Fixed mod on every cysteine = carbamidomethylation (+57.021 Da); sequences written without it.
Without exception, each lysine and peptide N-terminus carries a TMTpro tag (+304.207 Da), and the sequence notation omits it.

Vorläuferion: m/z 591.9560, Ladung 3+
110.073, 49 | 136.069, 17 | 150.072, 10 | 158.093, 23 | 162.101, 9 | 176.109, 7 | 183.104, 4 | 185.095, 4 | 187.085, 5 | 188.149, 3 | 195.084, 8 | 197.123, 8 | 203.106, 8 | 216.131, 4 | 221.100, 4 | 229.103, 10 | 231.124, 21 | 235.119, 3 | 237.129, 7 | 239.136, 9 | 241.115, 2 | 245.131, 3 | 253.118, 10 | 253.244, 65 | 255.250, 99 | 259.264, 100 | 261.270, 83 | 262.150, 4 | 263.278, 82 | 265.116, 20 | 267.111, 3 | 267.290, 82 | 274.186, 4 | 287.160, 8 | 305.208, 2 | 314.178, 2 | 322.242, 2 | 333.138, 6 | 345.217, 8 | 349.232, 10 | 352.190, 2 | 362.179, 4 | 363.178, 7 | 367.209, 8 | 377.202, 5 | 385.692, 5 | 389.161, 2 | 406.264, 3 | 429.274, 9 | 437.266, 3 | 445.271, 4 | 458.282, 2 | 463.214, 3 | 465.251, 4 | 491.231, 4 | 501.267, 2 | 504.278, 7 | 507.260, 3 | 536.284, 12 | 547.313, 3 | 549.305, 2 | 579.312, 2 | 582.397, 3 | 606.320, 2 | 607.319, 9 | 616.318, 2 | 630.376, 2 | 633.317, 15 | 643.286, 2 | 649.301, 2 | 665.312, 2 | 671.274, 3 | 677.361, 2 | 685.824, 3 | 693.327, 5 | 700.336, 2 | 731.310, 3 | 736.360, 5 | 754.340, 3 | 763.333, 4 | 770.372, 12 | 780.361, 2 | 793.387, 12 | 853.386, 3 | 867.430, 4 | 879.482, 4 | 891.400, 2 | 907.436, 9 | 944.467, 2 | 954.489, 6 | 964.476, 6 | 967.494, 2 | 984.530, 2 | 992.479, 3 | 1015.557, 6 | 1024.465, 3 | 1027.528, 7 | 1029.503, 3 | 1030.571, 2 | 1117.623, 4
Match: CAAEGNPHELESR, 0.99
PTMs: only the fixed ones
Elemental formula: C66[13C]7H117N21[15N]2O26S
Error: +1.4 ppm
Bonds covered: 10 of 12
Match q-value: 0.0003
Precursor neutral mass: 1772.846 Da
Order taken from the database: L10-E11, S12-R13
Fragment annotation: 110.073 [H immonium], 158.093 [y1-NH3], 262.150 [y2], 385.692 [y6++], 465.251 [b1], 504.278 [y4], 536.284 [b2], 607.319 [b3], 633.317 [y5], 736.360 [b4], 770.372 [y6], 793.387 [b5], 867.430 [y7], 907.436 [b6]

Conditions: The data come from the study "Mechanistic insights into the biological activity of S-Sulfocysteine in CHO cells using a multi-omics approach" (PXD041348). The sample is from Cricetulus griseus. Conditions of this sample: run type: fraction series; strain: CHO-K1 GS; material: cells; extract: tryptic peptides, high pH reversed-phase fraction; fraction: fraction 1. Enzyme used for proteolysis: trypsin. Acquisition instrument: timsTOF Pro.